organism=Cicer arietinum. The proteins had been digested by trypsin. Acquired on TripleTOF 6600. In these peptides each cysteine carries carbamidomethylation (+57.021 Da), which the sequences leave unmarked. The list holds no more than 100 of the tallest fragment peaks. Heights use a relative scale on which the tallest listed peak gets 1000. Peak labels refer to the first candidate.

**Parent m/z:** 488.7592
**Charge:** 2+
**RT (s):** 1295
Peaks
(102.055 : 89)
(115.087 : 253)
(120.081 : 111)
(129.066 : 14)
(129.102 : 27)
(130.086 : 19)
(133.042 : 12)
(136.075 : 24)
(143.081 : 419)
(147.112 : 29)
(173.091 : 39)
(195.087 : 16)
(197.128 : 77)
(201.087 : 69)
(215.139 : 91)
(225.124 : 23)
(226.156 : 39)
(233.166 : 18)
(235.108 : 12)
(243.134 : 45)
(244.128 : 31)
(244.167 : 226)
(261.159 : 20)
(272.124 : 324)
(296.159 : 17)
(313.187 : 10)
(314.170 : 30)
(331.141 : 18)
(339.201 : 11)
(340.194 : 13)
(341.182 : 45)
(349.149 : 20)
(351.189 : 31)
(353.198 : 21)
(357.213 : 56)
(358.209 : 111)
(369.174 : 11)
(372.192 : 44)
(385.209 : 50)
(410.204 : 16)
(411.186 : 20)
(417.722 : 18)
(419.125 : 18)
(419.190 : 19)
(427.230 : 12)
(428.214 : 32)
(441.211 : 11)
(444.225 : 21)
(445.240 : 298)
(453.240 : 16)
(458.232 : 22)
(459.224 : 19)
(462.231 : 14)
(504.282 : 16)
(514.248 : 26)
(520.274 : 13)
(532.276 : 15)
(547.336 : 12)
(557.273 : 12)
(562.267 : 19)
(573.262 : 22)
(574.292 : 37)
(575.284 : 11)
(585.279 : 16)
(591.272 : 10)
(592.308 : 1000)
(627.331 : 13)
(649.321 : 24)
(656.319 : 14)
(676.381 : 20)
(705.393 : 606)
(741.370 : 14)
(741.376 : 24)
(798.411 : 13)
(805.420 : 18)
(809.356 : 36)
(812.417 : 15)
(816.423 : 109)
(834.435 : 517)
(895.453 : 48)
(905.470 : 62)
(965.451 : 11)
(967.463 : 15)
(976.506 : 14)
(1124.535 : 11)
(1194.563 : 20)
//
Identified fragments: 147.112 y(1) +K | 244.167 y(2) +P | 358.209 y(3) +N | 445.240 y(4) +S | 592.308 y(5) +F | 705.393 y(6) +I | 353.198 y(6)^2 | 834.435 y(7) +E | 417.722 y(7)^2 | 905.470 y(8) +A | 453.240 y(8)^2 | 143.081 b(2) +AA | 272.124 b(3) +E | 385.209 b(4) +I | 532.276 b(5) +F | 129.102 y(1)-H2O | 130.086 y(1)-NH3 | 226.156 y(2)-H2O | 341.182 y(3)-NH3 | 427.230 y(4)-H2O | 428.214 y(4)-NH3 | 574.292 y(5)-H2O | 575.284 y(5)-NH3 | 816.423 y(7)-H2O | 115.087 a(2) | 244.128 a(3) | 357.213 a(4) | 504.282 a(5) | 976.506 parent | 173.091 int(AE-CO) | 201.087 int(AE) | 215.139 int(EI-CO) | 225.124 int(EI-H2O) | 233.166 int(IF-CO) | 235.108 int(FS) | 243.134 int(EI) | 261.159 int(IF) | 296.159 int(AEI-H2O) | 314.170 int(AEI) | 331.141 int(FSN-H2O) | 349.149 int(FSN) | 462.231 int(IFSN) | 102.055 imm(E) | 120.081 imm(F)
Suggested sequence: AAEIFSNPK
Match probability: 0.99
Other candidates: none in contention
Formula: C44H69N11O14 | Explained intensity: 86% | Protein: Glutamine synthetase (LOC101511058, A0A1S3DYR2) | Protein's organism: Cicer arietinum | Measured neutral mass: 975.504 Da | Order not shown by the fragments: none